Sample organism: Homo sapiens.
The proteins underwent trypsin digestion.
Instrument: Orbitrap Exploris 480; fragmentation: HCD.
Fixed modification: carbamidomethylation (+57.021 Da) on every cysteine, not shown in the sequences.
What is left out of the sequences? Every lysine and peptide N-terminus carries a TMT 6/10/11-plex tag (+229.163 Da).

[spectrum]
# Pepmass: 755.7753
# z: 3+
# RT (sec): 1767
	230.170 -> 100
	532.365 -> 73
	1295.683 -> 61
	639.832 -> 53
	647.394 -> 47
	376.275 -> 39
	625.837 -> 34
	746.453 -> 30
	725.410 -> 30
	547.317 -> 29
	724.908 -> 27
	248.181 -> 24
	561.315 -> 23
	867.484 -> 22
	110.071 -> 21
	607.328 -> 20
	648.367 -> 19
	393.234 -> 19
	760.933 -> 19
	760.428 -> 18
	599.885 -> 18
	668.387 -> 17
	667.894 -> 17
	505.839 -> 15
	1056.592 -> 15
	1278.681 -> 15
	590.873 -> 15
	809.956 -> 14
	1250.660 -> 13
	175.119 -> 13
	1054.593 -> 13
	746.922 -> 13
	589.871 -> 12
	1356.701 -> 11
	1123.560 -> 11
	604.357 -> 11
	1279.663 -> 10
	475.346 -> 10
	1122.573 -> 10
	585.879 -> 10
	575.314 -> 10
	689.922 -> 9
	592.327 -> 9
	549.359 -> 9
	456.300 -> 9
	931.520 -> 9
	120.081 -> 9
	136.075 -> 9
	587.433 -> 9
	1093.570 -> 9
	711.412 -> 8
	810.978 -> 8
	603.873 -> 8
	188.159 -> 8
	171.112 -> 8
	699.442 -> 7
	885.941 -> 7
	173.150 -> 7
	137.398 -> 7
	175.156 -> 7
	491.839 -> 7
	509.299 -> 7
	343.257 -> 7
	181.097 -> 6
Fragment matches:
136.075	imm. Y
230.170	tag ion
376.275	y1
393.234	b1
475.346	y2
532.365	y3
547.317	b5++
607.328	b3
647.394	y4
667.894	b7++
724.908	b8++
725.410	b8++ M+1
746.453	y5
760.428	b9++
760.933	b9++ M+1
809.956	b10++
867.484	b11++
Suggested sequence: YVN[+0.9840]KEIQNAVN[+0.9840]GVK
Estimated confidence: firm
Formula: C93[13C]12H172N21[15N]3O30
Share of listed intensity explained: 45%
From protein: Clusterin (CLU, P10909)
Measured neutral mass: 2264.304 Da